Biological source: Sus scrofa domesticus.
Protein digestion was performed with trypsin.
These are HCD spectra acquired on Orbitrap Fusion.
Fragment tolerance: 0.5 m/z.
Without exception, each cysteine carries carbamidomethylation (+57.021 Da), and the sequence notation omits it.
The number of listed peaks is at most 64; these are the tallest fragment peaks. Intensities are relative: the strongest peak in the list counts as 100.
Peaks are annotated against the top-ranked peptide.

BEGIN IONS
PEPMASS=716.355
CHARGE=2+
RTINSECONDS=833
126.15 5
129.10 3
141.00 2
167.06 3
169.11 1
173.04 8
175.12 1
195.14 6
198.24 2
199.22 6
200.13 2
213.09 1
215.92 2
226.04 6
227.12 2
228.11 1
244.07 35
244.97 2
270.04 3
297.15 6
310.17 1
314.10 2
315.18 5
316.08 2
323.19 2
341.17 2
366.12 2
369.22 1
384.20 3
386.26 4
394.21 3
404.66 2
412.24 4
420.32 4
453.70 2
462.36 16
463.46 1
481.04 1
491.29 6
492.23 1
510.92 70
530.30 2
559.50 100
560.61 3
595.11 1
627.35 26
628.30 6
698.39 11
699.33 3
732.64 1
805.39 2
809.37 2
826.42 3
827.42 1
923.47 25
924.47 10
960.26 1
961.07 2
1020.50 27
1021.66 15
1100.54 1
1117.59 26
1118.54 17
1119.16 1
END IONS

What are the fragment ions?
| m/z | ion |
|---|---|
| 173.04 | b2 |
| 175.12 | y1 |
| 226.04 | b3-H2O |
| 244.07 | b3 |
| 297.15 | b4-H2O |
| 315.18 | b4 |
| 384.20 | a5 |
| 386.26 | y4 |
| 394.21 | b5-H2O |
| 412.24 | b5 |
| 462.36 | y10(2+) |
| 491.29 | b6-H2O |
| 492.23 | b6-H2O M+1 |
| 510.92 | y11(2+) |
| 530.30 | y6 |
| 559.50 | y12(2+) |
| 627.35 | y7 |
| 628.30 | y7 M+1 |
| 698.39 | y8 |
| 699.33 | y8 M+1 |
| 805.39 | b9 |
| 826.42 | y9 |
| 827.42 | y9 M+1 |
| 923.47 | y10 |
| 924.47 | y10 M+1 |
| 1020.50 | y11 |
| 1021.66 | y11 M+1 |
| 1117.59 | y12 |
| 1118.54 | y12 M+1 |

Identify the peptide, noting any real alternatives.
DGAAPPPQAPGSPGGR [99%]